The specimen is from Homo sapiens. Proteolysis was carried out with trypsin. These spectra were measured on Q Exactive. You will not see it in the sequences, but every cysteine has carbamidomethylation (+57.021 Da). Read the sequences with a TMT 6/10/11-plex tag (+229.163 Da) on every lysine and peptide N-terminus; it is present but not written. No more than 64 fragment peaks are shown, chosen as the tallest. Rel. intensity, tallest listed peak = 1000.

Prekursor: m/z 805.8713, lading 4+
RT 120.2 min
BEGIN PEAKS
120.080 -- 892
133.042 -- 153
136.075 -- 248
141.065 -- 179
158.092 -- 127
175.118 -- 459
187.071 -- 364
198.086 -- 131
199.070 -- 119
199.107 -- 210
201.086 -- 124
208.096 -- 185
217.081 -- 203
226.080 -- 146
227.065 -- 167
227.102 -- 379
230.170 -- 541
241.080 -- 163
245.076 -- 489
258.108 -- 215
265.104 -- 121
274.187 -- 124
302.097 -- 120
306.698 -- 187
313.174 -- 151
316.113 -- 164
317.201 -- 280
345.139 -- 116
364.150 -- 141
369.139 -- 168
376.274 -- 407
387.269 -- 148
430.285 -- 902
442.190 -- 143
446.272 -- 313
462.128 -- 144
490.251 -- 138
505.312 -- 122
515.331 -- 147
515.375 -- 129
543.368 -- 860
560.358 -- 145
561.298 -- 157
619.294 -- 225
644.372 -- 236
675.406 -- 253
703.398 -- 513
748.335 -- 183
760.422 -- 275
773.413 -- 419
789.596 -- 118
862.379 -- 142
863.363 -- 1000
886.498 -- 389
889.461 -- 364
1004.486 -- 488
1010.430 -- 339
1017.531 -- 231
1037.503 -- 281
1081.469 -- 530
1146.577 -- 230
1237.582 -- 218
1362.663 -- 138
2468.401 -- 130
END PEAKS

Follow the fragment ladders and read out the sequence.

The precursor ion (m/z 805.8713, charge 4+) has a neutral mass of 3219.456 Da.

With water plus a proton (19.018) as the starting point, the y ladder from the C-terminus reads:
y1 175.118: +156.100 = R
y2 274.187: +99.069 = V
y3 387.269: +113.082 = L/I
y4 515.331: +128.062 = Q
y5 644.372: +129.041 = E
y6 773.413: +129.041 = E
y7 886.498: +113.085 = L/I
y8 1017.531: +131.033 = M
y9 1146.577: +129.046 = E
Spacing between the final y ion and MH+: 2073.89 = unidentified residues

b series, read from the N-terminus, beginning at a proton (1.007):
b1 317.201: +316.194 = S with the terminal +229.16
b2 430.285: +113.084 = L/I
b3 543.368: +113.083 = L/I
b4 703.398: +160.030 = C(+57.02)
b5 760.422: +57.024 = G
b6 889.461: +129.039 = E
b7 1004.486: +115.025 = D

Across the two ladders, b 1004.486 to the complement of y 1146.577: 1070.41 = unidentified residues

Reading, N- to C-terminus: SLLCGED<gap 1070.41>EMLEEQLVR (unresolved stretches are given as masses). L stands for leucine or isoleucine, which have the same mass.

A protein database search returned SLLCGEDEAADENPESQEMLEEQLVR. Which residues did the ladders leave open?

1070.41: EAADENPESQ, 1070.415 by calculation
Total: 3219.475 Da calculated, 3219.456 Da from the precursor.

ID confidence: 0.90
Peak annotations: y1 = 175.118, y2 = 274.187, y3 = 387.269, y4 = 515.331, y5 = 644.372, y6 = 773.413, y7 = 886.498, y8 = 1017.531, y9 = 1146.577, b1 = 317.201, b2 = 430.285, b3 = 543.368, b4 = 703.398, b5 = 760.422, b6 = 889.461, b7 = 1004.486, y1-NH3 = 158.092, a3 = 515.375, a4 = 675.406, int AAD = 258.108, int GED = 302.097, int DEA = 316.113, int ESQ = 345.139, int PESQ = 442.190, int CGED = 462.128, imm C(cam) = 133.042, cleaved tag = 230.170